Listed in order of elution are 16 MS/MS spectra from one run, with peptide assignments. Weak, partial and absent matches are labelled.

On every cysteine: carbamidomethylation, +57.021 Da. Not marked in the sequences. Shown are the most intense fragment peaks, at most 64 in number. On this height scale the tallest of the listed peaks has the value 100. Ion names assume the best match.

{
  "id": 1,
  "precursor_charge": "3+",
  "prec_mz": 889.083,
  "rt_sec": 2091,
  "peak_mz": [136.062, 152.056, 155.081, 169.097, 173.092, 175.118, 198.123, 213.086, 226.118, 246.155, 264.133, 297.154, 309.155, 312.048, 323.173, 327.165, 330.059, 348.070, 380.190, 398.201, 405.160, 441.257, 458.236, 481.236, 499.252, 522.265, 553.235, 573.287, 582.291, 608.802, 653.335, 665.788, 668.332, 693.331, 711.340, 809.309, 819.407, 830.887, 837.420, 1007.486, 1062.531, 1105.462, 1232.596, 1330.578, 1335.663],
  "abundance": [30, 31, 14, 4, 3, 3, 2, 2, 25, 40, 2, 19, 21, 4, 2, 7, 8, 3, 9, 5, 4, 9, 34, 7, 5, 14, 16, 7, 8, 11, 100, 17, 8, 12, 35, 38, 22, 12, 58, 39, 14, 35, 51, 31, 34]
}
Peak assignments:
internal-PG	155.08
internal-AP	169.10
internal-AT	173.09
y1	175.12
internal-QP-CO	198.12
internal-PD	213.09
internal-QP	226.12
y2	246.16
y5-H3PO4++	264.13
internal-PAQ	297.15
internal-PGAP	323.17
internal-PGAT	327.17
internal-PGATA	398.20
y7++	405.16
b5	441.26
y4	458.24
internal-PAQPS	481.24
internal-PGATAT	499.25
internal-PGAPAQ	522.27
y10++	553.24
b13-H2O++	573.29
b13++	582.29
b14-H2O++	608.80
b7	653.34
y13++	665.79
b15++	668.33
y7-H3PO4	711.34
y7	809.31
b9-H2O	819.41
b9	837.42
y10-H3PO4	1007.49
b12	1062.53
y10	1105.46
y13-H3PO4	1232.60
y13	1330.58
b15	1335.66
Ranking:
1) VRGGAPDPSPGATATPGAPAQPSS(ph)PDAR - 80%
2) VRGGAPDPSPGATATPGAPAQPS(ph)SPDAR - 10%

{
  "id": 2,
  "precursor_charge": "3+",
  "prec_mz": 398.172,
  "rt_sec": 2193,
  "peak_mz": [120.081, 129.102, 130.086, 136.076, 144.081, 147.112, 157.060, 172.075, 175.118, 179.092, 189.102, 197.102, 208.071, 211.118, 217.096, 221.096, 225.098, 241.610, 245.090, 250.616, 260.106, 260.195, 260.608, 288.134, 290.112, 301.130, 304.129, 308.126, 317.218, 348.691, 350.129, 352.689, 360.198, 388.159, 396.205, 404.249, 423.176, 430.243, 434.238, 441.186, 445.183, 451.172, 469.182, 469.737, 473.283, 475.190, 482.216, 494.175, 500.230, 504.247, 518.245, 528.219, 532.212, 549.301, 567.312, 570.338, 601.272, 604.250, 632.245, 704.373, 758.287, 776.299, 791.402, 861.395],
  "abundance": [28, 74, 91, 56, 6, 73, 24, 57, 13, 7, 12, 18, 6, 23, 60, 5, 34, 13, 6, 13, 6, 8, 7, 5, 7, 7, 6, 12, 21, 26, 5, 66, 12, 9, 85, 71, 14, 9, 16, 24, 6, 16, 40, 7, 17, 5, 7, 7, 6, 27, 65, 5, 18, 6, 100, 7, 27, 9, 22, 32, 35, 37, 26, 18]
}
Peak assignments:
immonium F	120.08
y1-H2O	129.10
y1-NH3	130.09
immonium Y	136.08
y1	147.11
b2-H3PO4	157.06
internal-SH-CO	197.10
internal-SH	225.10
y2	260.20
internal-YSG-H2O	290.11
internal-HY	301.13
b3-H3PO4	304.13
internal-YSG	308.13
y3	317.22
y6++	352.69
internal-SHY	388.16
y7++	396.21
y4	404.25
internal-HYSG	445.18
y8++	469.74
internal-SHYS	475.19
y9-H3PO4++	504.25
b5-H3PO4	528.22
y5-H2O	549.30
y5	567.31
y6	704.37
y7	791.40
Ranking:
1) SS(ph)FSHYSGLK - 75%
2) S(ph)SFSHYSGLK - 25%

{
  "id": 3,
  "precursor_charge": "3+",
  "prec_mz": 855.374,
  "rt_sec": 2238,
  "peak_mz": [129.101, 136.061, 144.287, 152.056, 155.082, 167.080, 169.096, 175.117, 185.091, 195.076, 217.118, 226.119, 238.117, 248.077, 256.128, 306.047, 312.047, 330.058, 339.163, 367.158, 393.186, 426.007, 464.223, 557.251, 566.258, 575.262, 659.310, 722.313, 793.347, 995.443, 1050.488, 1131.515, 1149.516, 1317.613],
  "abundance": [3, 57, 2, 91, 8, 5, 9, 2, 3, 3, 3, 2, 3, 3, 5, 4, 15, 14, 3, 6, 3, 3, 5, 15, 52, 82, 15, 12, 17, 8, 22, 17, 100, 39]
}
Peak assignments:
internal-PG	155.08
internal-SP-H2O	167.08
internal-PA	169.10
y1	175.12
internal-SP	185.09
internal-PQ	226.12
b3-H3PO4	238.12
internal-ASP	256.13
b4-H3PO4	367.16
y3	393.19
y4	464.22
internal-PGTTAE	557.25
y11-H2O++	566.26
y11++	575.26
y13++	659.31
y6	722.31
y7	793.35
y9	995.44
y20++	1050.49
y11-H2O	1131.52
y11	1149.52
y13	1317.61
Ranking:
1) AS(ph)PEPQRENASPAPGTTAEEAMSR - 80%
2) ASPEPQRENAS(ph)PAPGTTAEEAMSR - 5%

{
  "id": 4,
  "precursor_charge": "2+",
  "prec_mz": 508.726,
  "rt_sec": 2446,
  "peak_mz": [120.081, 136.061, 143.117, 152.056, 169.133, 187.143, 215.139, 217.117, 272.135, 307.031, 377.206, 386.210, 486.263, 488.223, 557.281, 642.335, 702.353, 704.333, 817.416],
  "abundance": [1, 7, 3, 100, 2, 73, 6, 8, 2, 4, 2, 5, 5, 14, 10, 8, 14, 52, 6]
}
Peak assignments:
immonium F	120.08
a2	187.14
b2	215.14
y2	217.12
internal-DR	272.14
b4	486.26
b6-H3PO4	702.35
y6-H3PO4	704.33
y7-H3PO4	817.42
Ranking:
1) TIDRFS(ph)PT - 99%
Mods: phosphorylation on S6; Calculated mass: 1015.4376 Da; Share of listed intensity explained: 52%; Backbone bonds with an ion: 3 of 7

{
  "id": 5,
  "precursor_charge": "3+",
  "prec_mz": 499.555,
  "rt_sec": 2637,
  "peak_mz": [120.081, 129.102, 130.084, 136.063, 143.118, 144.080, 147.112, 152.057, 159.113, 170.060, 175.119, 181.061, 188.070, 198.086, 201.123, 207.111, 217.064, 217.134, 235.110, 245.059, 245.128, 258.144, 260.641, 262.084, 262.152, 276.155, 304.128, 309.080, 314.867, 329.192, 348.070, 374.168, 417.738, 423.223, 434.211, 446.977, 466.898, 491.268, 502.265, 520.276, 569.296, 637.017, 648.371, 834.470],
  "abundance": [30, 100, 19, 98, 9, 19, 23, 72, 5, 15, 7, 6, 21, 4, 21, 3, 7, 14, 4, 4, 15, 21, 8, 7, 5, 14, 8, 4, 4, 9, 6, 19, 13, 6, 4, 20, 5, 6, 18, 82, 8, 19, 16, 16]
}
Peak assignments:
immonium F	120.08
y1-H2O	129.10
y1	147.11
b2-CH4SO	198.09
b2-NH3	245.06
y2-H2O	258.14
y4++	260.64
b2	262.08
y2	276.16
internal-PFE	374.17
y7++	417.74
y3	423.22
prec-H3PO4+++	466.90
y8++	491.27
y4-H2O	502.27
y4	520.28
y10-H3PO4++	569.30
y5	648.37
y7	834.47
Ranking:
1) M(ox)NS(ph)SFSVKPFEK - 65%
2) M(ox)NSS(ph)FSVKPFEK - 35%

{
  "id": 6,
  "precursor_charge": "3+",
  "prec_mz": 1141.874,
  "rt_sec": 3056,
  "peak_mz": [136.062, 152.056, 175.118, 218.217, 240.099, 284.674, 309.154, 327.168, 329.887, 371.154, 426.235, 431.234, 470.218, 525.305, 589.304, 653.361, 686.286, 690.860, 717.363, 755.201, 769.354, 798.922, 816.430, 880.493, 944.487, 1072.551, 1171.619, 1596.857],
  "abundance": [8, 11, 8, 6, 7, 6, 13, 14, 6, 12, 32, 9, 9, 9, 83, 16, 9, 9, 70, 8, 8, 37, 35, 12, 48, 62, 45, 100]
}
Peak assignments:
y1	175.12
internal-PTQ-H2O	309.15
internal-PTQ	327.17
b4-H2O	371.15
internal-VPTQ	426.24
y3	431.23
b5-H2O	470.22
internal-PTQVV	525.31
y5	589.30
internal-PTQVVQ	653.36
y6	717.36
y14++	798.92
y7	816.43
y8	944.49
y9	1072.55
y10	1171.62
y14	1596.86
Ranking:
1) ASETVSEAS(ph)PGSTASQTGVPTQVVQQVQGTQQR - 50%
2) ASETVS(ph)EASPGSTASQTGVPTQVVQQVQGTQQR - 10%
3) AS(ph)ETVSEASPGSTASQTGVPTQVVQQVQGTQQR - 5%
4) ASETVSEASPGS(ph)TASQTGVPTQVVQQVQGTQQR - 5%
5) anything else - 30%

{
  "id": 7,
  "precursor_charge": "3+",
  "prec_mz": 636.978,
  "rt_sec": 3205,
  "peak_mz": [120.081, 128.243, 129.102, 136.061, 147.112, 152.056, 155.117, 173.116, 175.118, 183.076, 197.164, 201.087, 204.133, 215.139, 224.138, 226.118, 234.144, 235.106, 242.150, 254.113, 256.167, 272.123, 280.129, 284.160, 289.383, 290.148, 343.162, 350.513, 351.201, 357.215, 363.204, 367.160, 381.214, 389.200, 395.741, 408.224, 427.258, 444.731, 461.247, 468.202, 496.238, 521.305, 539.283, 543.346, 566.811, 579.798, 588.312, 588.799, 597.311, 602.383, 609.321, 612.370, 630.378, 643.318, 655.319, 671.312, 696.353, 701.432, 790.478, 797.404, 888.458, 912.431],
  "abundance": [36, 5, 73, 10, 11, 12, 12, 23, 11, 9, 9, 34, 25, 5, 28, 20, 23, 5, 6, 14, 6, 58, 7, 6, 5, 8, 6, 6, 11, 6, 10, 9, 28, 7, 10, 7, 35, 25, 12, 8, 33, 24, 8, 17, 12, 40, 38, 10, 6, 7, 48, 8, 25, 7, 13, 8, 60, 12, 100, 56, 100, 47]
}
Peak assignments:
immonium F	120.08
y1-H2O	129.10
y1	147.11
y2	234.14
y3-H2O	363.20
y3	381.21
internal-TSLS	389.20
y4	496.24
b5	543.35
a6	602.38
y5	609.32
b6-H2O	612.37
b6	630.38
y6	696.35
y7	797.40
y8	912.43
Ranking:
1) KITSLSSS(ph)LDTSLDFSK - 50%
2) KITSLSS(ph)SLDTSLDFSK - 45%

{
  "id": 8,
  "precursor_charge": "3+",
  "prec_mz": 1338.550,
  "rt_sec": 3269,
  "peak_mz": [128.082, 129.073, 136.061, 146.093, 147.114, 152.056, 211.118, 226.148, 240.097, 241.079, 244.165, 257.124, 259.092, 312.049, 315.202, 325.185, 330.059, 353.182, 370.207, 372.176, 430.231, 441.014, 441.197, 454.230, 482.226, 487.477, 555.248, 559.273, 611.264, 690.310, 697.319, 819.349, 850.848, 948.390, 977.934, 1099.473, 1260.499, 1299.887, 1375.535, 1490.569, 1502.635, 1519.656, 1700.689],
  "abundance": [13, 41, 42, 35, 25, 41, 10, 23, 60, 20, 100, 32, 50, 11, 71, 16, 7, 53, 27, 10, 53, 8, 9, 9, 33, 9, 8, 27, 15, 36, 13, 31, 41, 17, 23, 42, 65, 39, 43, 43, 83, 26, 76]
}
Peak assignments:
y1	147.11
b2-NH3	240.10
internal-EE-H2O	241.08
y2	244.17
b2	257.12
internal-EE	259.09
y3	315.20
internal-NPL	325.19
b3-NH3	353.18
b3	370.21
internal-LEE	372.18
y4	430.23
internal-PLDD	441.20
internal-PQID	454.23
b4-NH3	482.23
y5	559.27
b5-NH3	611.26
y6	690.31
y7	819.35
y15-H3PO4++	850.85
y8	948.39
b16-H2O++	977.93
b18-H2O++	1099.47
y11-H3PO4	1260.50
y12-H3PO4	1375.54
y13-H3PO4	1490.57
b12-NH3	1502.64
b12	1519.66
y15-H3PO4	1700.69
Ranking:
1) QQLEEEEENFSRPQIDENPLDDNS(ph)EEEMEDAPK - 90%
Mods: phosphorylation on S24; Calculated mass: 4012.6317 Da; Share of listed intensity explained: 79%; Backbone bonds with an ion: 11 of 32

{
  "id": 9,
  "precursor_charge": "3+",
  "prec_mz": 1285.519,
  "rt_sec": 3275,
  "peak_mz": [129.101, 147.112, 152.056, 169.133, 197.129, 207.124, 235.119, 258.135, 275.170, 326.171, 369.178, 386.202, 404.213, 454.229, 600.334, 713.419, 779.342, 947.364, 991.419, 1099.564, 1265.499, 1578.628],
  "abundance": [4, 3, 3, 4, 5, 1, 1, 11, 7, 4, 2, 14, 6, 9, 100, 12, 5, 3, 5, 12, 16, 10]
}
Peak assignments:
y1-H2O	129.10
y1	147.11
internal-PV-CO	169.13
internal-PV	197.13
internal-PH-CO	207.12
internal-PH	235.12
y2	275.17
internal-PVE	326.17
y3-H2O	386.20
y3	404.21
internal-PVEQ	454.23
y5	600.33
y6	713.42
b7	779.34
b9	991.42
y9	1099.56
b11	1265.50
b14	1578.63
Ranking:
1) NGFPHPEPDCNPSEAAS(ph)EESNS(ph)EIEQEIPVEQK - 25%
2) NGFPHPEPDCNPSEAASEES(ph)NS(ph)EIEQEIPVEQK - 25%
3) NGFPHPEPDCNPSEAAS(ph)EES(ph)NSEIEQEIPVEQK - 25%
4) NGFPHPEPDCNPS(ph)EAASEESNS(ph)EIEQEIPVEQK - 5%
5) anything else - 20%

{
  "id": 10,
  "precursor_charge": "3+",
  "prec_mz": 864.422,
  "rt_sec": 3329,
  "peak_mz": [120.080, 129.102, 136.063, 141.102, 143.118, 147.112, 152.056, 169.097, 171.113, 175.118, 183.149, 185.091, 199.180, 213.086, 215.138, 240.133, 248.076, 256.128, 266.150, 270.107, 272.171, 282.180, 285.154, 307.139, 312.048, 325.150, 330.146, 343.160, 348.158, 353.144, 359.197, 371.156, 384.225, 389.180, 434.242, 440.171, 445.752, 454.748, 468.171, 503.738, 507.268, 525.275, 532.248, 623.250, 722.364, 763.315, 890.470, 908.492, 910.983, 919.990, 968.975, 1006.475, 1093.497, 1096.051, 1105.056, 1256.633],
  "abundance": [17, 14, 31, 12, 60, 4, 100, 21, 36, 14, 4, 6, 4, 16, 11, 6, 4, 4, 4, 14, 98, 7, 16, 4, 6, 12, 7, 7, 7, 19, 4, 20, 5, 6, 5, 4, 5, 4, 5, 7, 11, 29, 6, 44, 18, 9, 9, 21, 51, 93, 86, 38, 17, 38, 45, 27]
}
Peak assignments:
immonium F	120.08
internal-PA-CO	141.10
a2	143.12
internal-PA	169.10
b2	171.11
y1	175.12
internal-SP	185.09
internal-PD	213.09
internal-TL	215.14
internal-GTP	256.13
internal-PDG	270.11
y2	272.17
internal-PAL	282.18
b3	285.15
internal-SPAS	343.16
internal-PDGT	371.16
internal-PASK	384.23
internal-GFSP	389.18
y9-H3PO4++	454.75
y9++	503.74
y5-H3PO4	525.28
y5	623.25
y9-H3PO4	908.49
y19-H3PO4++	919.99
y19++	968.98
y9	1006.48
y10	1093.50
y23-H3PO4++	1105.06
y13-H3PO4	1256.63
Ranking:
1) GLNPDGTPALSTLGGFSPASKPSS(ph)PR - 70%
2) GLNPDGTPALSTLGGFSPASKPS(ph)SPR - 15%

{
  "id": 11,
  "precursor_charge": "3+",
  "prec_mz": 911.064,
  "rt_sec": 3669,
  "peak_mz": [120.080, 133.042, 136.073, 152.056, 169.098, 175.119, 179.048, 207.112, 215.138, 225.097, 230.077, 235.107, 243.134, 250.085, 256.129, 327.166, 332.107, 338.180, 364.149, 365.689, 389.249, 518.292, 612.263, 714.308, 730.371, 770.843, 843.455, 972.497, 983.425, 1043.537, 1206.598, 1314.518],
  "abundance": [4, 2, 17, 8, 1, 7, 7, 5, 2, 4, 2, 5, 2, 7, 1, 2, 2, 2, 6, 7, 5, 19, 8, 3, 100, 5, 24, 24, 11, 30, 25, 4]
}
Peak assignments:
immonium C(cam)	133.04
immonium Y	136.07
y1	175.12
internal-YA-CO	207.11
internal-TL	215.14
b2	225.10
internal-YA	235.11
internal-IE	243.13
internal-ESD	332.11
b3	338.18
internal-YAE	364.15
y6++	365.69
y3	389.25
y4	518.29
b13-H3PO4++	714.31
y6	730.37
y7	843.46
y8	972.50
b9-H3PO4	983.43
y9	1043.54
y10	1206.60
b12-H3PO4	1314.52
Ranking:
1) SHLS(ph)ESCSIESDIYAEIPDETLR - 35%
2) SHLSES(ph)CSIESDIYAEIPDETLR - 25%
3) SHLSESCS(ph)IESDIYAEIPDETLR - 25%
4) SHLSESCSIES(ph)DIYAEIPDETLR - 10%

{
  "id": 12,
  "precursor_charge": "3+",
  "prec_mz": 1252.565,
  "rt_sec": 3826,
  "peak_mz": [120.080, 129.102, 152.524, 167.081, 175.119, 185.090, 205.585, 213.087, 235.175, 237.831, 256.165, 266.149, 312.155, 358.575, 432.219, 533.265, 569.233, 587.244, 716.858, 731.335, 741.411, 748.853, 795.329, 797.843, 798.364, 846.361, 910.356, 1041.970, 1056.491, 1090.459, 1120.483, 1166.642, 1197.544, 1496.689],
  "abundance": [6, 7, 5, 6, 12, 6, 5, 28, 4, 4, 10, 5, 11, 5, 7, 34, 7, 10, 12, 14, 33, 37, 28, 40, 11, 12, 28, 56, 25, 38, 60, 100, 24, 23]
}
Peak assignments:
immonium F	120.08
internal-PS-H2O	167.08
y1	175.12
internal-PS	185.09
internal-PD	213.09
b3	256.17
internal-VPD	312.16
y3	432.22
y4	533.27
y6-CH4SO	731.34
b7	741.41
y13-H3PO4++	748.85
y6	795.33
y13++	797.84
y7-CH4SO	846.36
y7	910.36
y9-CH4SO	1056.49
y9	1120.48
b11	1166.64
Ranking:
1) LAALKDEPQTVPDVPSFGES(ph)PPLS(ph)PIDM(ox)DTQER - 50%
2) LAALKDEPQTVPDVPS(ph)FGESPPLS(ph)PIDM(ox)DTQER - 35%

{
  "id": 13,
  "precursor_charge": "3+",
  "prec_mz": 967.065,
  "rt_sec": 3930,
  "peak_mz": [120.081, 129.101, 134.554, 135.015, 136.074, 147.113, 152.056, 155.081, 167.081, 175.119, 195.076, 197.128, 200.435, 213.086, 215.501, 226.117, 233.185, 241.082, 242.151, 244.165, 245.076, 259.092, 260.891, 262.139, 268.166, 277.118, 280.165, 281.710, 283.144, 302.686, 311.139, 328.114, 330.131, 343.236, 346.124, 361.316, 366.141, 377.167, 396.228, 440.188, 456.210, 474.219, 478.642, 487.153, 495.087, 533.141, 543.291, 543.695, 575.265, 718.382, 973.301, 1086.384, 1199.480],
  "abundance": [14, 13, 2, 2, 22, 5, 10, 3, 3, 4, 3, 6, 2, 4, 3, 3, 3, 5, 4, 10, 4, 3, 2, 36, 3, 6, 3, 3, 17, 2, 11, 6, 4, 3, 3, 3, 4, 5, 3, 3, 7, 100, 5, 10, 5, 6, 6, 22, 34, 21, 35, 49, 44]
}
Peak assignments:
immonium F	120.08
y1-H2O	129.10
immonium Y	136.07
y1	147.11
internal-PD	213.09
internal-EE-H2O	241.08
internal-ED	245.08
internal-EE	259.09
y2	262.14
internal-FE	277.12
internal-YF-CO	283.14
internal-YF	311.14
internal-PDD	328.11
internal-EAE	330.13
b3	366.14
y3	377.17
y4-H2O	456.21
y4	474.22
b8-NH3++	478.64
b8++	487.15
b4	533.14
b9++	543.70
y5	575.27
b8	973.30
b9	1086.38
b10	1199.48
Ranking:
1) (ac)-GEHS(ph)PDNNIIYFEAEEDELTPDDK - 90%
Mods: acetylation on the N-terminus and phosphorylation on S4; Calculated mass: 2898.1757 Da; Share of listed intensity explained: 80%; Backbone bonds with an ion: 10 of 23

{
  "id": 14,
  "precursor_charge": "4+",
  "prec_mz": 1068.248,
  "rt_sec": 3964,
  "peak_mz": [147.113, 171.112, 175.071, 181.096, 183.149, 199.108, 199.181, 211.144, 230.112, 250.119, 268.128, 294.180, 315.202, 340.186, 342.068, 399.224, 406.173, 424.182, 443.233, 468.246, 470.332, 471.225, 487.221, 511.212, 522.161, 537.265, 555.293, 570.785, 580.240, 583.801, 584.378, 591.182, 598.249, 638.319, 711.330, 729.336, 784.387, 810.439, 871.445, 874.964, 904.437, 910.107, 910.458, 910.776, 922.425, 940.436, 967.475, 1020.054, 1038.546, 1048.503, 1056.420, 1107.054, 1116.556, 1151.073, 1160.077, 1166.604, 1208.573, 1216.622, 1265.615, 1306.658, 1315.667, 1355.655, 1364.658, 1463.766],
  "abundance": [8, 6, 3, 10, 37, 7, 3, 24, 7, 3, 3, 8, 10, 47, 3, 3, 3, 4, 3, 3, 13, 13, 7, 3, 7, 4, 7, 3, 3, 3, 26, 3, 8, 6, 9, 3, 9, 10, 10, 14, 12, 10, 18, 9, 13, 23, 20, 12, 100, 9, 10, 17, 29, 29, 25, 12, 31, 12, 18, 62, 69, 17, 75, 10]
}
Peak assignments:
y1	147.11
internal-PT-CO	171.11
b2	175.07
internal-PT-H2O	181.10
internal-PI-CO	183.15
internal-PT	199.11
internal-PI	211.14
internal-TQ	230.11
internal-PIE	340.19
b3	342.07
internal-PTLS	399.22
internal-QPIE	468.25
y4	470.33
internal-PIEM(ox)	487.22
b5-H2O	522.16
y10++	555.29
y11++	583.80
y5	584.38
b8-H3PO4	729.34
y15++	810.44
y16++	874.96
y25+++	910.11
y19++	1038.55
b10	1056.42
y21-H3PO4++	1116.56
y22-H3PO4++	1160.08
y11	1166.60
y23-H3PO4++	1216.62
y23++	1265.62
y25-H3PO4++	1315.67
y25-H2O++	1355.66
y25++	1364.66
y14	1463.77
Ranking:
1) SSS(ph)PTSSLTQPIEM(ox)PTLSSS(ph)PTEERPTVGPGQQDNPLLK - 60%
2) SSS(ph)PTSSLTQPIEM(ox)PTLSS(ph)SPTEERPTVGPGQQDNPLLK - 10%
3) SSS(ph)PTSSLTQPIEM(ox)PTLS(ph)SSPTEERPTVGPGQQDNPLLK - 5%
4) anything else - 25%

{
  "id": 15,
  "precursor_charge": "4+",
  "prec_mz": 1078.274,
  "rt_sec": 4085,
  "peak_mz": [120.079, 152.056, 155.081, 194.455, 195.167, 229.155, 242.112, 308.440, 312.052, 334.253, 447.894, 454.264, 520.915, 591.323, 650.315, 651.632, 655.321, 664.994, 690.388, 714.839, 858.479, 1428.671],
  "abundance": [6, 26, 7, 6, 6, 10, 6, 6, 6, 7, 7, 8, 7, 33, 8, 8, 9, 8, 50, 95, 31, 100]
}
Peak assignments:
immonium F	120.08
internal-PG	155.08
b2	242.11
b4	454.26
b5	591.32
y5	655.32
b6	690.39
y12++	714.84
b8	858.48
y12	1428.67
Ranking:
1) (ac)-AQVLHVPAPFPGTPGPAS(ph)PPAFPAKDPDPPYSVETPYGYR - 40%
2) (ac)-AQVLHVPAPFPGT(ph)PGPASPPAFPAKDPDPPYSVETPYGYR - 20%
3) anything else - 40%

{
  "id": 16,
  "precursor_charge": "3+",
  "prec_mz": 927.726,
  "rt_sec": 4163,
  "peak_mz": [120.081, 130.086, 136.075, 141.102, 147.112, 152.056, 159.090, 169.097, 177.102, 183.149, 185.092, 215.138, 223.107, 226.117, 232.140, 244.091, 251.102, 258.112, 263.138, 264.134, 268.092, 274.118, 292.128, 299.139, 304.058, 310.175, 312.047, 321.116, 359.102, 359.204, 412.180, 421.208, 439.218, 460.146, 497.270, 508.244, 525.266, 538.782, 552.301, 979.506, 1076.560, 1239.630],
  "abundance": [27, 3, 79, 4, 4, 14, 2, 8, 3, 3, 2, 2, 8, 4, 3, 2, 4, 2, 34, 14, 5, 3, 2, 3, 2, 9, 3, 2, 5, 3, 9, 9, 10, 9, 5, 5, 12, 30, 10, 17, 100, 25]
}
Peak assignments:
immonium F	120.08
y1-NH3	130.09
immonium Y	136.08
internal-PA-CO	141.10
y1	147.11
internal-PA	169.10
internal-SY-CO	223.11
internal-QD	244.09
internal-SY	251.10
internal-GFS-H2O	274.12
internal-GFS	292.13
y2	310.18
b3-H3PO4	359.10
internal-PAEN	412.18
y3-H2O	421.21
y3	439.22
b4-H3PO4	460.15
internal-PAENL	525.27
y9++	538.78
y4	552.30
y8	979.51
y9	1076.56
y10	1239.63
Ranking:
1) S(ph)CETSSQDLGFSYYPAENLIEYK - 50%
2) SCETSSQDLGFS(ph)YYPAENLIEYK - 10%
3) SCETSS(ph)QDLGFSYYPAENLIEYK - 10%
4) SCETS(ph)SQDLGFSYYPAENLIEYK - 5%
5) anything else - 25%

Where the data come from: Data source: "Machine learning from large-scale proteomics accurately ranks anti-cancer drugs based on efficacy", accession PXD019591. Taxonomy: Homo sapiens. Sample details: material: cancer cell line. The protease used was trypsin. The spectra were recorded on Q Exactive Plus.